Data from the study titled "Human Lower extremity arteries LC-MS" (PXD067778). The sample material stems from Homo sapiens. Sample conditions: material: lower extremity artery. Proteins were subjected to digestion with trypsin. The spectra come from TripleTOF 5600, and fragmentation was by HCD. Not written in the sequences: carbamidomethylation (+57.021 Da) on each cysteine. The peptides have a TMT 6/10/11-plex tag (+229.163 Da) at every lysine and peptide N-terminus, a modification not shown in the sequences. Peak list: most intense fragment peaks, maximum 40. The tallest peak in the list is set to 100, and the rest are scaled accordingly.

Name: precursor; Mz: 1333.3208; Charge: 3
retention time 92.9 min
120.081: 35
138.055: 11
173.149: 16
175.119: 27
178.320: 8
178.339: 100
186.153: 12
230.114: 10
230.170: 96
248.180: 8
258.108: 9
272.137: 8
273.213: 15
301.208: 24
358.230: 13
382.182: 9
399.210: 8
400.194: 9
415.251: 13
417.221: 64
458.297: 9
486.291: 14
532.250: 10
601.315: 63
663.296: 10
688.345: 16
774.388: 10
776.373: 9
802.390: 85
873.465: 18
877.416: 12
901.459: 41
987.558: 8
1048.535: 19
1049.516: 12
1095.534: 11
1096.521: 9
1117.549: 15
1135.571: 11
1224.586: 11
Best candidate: AGGAN[Deamidated]SNVFSMFEQTQIQEFKEAFTIMDQNR, 0.99
Modified residues: deamidation on N5 | Molecular formula: C169[13C]8H271N43[15N]2O56S2 | Theoretical neutral mass: 3996.9392 Da | Precursor error: +0.3 ppm | Share of listed intensity explained: 77% | Backbone bonds with an ion: 18 of 30 | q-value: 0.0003 | Species: Homo sapiens | Residues the ladder does not order: M11-K21, A23-F24, Q29-N30
Interpreted peaks: 120.081 imm F, 175.119 y1+, 230.114 QT internal, 230.170 intact tag, 258.108 EQ internal, 272.137 y2-NH3+, 273.213 a1+, 301.208 b1+, 358.230 b2+, 399.210 y3-H2O+, 400.194 y3-NH3+, 415.251 b3+, 417.221 y3+, 458.297 a4+, 486.291 b4+, 532.250 y4+, 601.315 b5+, 663.296 y5+, 688.345 b6+, 776.373 y6+, 802.390 b7+, 873.465 a8+, 877.416 y7+, 901.459 b8+, 1048.535 b9+, 1095.534 y9+, 1117.549 b10-H2O+, 1135.571 b10+, 1224.586 y10+